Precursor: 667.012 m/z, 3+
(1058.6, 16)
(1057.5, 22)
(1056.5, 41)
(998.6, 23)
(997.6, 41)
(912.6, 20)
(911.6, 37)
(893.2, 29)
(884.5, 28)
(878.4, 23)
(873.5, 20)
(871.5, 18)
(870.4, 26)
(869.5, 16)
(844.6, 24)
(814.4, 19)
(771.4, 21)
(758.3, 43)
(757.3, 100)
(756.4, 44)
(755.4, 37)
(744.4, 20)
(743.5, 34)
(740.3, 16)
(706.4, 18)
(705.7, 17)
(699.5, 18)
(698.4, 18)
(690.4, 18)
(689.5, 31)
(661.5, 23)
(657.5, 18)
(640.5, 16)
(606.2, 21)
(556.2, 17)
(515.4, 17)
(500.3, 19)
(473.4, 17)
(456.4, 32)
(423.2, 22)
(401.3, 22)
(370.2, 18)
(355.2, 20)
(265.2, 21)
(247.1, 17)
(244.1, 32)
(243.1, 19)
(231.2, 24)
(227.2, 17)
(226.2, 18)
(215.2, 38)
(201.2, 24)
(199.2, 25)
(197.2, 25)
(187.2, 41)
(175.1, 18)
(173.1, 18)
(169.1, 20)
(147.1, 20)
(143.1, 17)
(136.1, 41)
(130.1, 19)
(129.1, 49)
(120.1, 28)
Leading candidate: [Carbamidomethyl]-RANNEDIADVTPVGFVPK
ID confidence: 80%
Observed mass: 1998.014 Da
Peak labels: 757.3: b6, 129.1: y1-H2O, 758.3: b6 isotope, 1056.5: b9, 755.4: b14++, 743.5: y7, 244.1: y2, 120.1: Imm-F, 870.4: b7, 844.6: y8, 878.4: b16++, 1057.5: b9 isotope, 147.1: y1, 744.4: y7 isotope, 871.5: b7 isotope, 226.2: y2-H2O, 143.1: b2++, 869.5: b16-H2O++

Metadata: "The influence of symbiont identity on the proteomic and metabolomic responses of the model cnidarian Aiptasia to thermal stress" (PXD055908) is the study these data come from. Taxon: Exaiptasia diaphana. Experimental condition: material: host tissue fraction (symbionts removed). Digest: trypsin. Instrument: Orbitrap Fusion Lumos; fragmentation: HCD. MS2 resolution: low (0.5 m/z tolerance).